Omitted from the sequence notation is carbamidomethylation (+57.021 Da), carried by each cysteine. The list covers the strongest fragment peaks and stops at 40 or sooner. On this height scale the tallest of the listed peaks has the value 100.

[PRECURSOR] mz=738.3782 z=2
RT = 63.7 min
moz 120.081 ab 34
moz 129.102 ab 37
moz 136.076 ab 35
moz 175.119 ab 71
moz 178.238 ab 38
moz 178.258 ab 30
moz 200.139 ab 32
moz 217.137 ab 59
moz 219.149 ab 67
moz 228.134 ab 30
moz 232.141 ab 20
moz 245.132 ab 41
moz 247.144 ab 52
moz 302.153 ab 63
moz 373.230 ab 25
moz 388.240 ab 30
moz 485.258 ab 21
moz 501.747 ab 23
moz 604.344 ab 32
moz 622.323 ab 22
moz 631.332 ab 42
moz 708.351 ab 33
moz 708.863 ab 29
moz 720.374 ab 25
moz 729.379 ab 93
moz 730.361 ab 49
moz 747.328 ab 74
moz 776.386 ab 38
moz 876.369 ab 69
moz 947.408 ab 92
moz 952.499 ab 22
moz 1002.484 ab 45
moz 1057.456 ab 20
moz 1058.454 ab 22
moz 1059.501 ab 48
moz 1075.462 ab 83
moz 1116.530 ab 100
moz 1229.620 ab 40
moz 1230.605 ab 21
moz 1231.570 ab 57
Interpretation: FVIGGPQ(+0.98)GDTGLTGR
Confidence in the match: 0.95
PTMs: deamidation on Q7; Theoretical neutral mass: 1474.7416 Da; Error: +0.2 ppm; Matched intensity: 39%; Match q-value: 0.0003; Precursor neutral mass: 1474.742 Da; Residues the ladder does not order: F1-V2, P6-Q7, G8-D9, T10-T13
Identified fragments:
Imm-F	120.081
y1	175.119
a2	219.149
int(IGG)	228.134
y2	232.141
b2	247.144
y10²⁺	501.747
y6	604.344
prec-H2O²⁺	729.379
y8	776.386
y10	1002.484
y11	1059.501
y12	1116.530
y13	1229.620

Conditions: Sample from Moorella thermoacetica ATCC 39073. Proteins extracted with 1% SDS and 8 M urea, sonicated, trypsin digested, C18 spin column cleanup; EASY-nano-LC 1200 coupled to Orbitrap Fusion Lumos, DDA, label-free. Experimental condition: strain: ATCC 39073. Digestion of the proteins employed trypsin. Fragmentation by HCD; spectra measured on Orbitrap Fusion Lumos.